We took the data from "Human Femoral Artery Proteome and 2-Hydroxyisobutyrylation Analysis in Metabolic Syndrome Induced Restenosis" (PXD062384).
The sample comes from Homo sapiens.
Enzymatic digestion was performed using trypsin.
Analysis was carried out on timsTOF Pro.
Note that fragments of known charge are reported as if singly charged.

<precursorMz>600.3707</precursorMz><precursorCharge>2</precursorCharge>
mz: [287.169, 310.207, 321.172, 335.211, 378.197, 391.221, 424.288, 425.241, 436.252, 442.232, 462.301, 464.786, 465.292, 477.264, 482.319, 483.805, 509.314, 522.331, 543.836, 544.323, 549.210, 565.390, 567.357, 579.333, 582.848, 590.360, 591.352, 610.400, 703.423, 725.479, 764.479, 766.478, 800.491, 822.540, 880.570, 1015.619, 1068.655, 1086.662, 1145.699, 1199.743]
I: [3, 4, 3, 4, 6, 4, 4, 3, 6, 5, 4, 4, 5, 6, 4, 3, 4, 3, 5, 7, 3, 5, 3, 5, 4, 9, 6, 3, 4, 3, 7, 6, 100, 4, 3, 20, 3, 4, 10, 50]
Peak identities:
321.172,y3 +SSK
378.197,y4 +G
477.264,y5 +V
590.360,y6 +I
703.423,y7 +I
800.491,y8 +P
464.786,y9^2 +K
1015.619,y10 +S
1086.662,y11 +A
543.836,y11^2
610.400,b6
822.540,b8 +IV
483.805,b10^2 +GS
287.169,y6-NH3^2
1068.655,y11-H2O
1199.743,prec
465.292,y9^2 13C
Top candidate: IASKPIIVGSSK, 0.99
Formula: C54H98N14O16 | Monoisotopic mass: 1198.7285 Da | Error: -1.4 ppm | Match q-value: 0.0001 | From protein: Phosphatidylinositol-3,5-bisphosphate 3-phosphatase MTMR6 (MTMR6, Q9Y217) | Organism: Homo sapiens